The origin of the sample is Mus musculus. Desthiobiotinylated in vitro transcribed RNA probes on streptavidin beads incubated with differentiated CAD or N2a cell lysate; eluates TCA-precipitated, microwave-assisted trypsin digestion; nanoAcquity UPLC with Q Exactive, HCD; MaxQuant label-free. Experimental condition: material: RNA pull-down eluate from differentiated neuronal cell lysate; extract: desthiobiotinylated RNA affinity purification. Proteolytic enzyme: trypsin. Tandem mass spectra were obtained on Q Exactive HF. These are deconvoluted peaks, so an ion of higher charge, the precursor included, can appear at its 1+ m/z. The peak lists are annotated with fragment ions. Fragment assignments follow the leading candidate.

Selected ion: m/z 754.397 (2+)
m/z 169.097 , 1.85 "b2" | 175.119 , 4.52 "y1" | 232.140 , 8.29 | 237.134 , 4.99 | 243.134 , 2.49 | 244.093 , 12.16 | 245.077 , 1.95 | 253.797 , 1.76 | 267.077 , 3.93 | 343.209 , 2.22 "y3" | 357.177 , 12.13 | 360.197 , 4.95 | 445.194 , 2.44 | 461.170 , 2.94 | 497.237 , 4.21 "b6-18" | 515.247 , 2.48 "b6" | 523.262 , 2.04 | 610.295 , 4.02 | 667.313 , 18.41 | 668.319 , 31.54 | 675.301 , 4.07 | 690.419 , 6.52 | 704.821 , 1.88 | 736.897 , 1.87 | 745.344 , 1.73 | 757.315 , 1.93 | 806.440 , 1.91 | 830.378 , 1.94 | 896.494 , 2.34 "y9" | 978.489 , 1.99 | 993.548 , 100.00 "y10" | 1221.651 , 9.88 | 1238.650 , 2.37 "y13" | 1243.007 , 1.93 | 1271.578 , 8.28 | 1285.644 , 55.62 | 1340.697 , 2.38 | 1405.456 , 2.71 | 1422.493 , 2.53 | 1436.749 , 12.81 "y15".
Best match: APTGSTPGPQGTLPAR
Probability: 0.90
Calculated monoisotopic mass: 1506.7791 Da | Bonds covered: 7 of 15 | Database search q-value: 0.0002 | Protein match: Death-inducer obliterator 1 (Dido1, Q8C9B9) | Organism: Mus musculus | Measured neutral mass: 1506.779 Da